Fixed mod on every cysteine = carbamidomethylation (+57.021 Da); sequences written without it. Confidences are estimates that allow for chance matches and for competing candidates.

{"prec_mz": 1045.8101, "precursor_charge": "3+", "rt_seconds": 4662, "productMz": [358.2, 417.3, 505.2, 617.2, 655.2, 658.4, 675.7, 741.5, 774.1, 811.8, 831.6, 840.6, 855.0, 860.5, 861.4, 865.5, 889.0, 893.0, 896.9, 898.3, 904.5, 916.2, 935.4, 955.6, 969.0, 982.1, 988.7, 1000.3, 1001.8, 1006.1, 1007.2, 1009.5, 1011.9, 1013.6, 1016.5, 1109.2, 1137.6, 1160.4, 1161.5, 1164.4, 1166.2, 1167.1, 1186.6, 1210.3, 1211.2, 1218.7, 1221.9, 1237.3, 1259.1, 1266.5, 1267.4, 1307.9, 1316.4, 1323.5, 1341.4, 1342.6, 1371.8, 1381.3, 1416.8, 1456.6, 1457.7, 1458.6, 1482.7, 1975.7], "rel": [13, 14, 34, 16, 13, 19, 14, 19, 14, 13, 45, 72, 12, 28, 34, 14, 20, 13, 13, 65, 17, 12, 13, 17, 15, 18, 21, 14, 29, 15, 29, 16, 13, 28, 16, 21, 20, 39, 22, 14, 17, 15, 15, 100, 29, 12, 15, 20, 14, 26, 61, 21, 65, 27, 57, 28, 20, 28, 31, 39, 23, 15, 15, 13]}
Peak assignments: 358.2 b2-H2O; 417.3 y3; 505.2 b3; 658.4 y5; 741.5 y13^2; 831.6 y15-H2O^2; 840.6 y15^2; 860.5 y7; 889.0 y16-H2O^2; 898.3 y16^2; 988.7 b17^2; 1109.2 y20^2; 1160.4 y10; 1161.5 y10 isotope; 1210.3 y22^2; 1266.5 y23^2; 1316.4 y24^2; 1323.5 y11; 1341.4 b11; 1342.6 b11 isotope; 1371.8 y25-H2O^2; 1416.8 b25^2; 1456.6 b12; 1457.7 b12 isotope; 1975.7 b17
Best candidate: (ac)-FWEVISDEHGVDPTGTYQGDSDLQLER (0.70)

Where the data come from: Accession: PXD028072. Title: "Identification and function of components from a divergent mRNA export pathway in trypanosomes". Species of origin: Trypanosoma cruzi Dm28c. Affinity-purified proteins were run into 4–12% NuPAGE gel, silver-stained, excised and digested in-gel with trypsin; peptides were analysed by nano LC-MS/MS on C18 with an Orbitrap (data-dependent CID). The sample: strain: Dm28c; treatment: pull-down bait TcSub2. Proteins were subjected to digestion with trypsin. Acquisition instrument: LTQ Orbitrap XL ETD. Expect fragment mass errors of up to 0.5 m/z.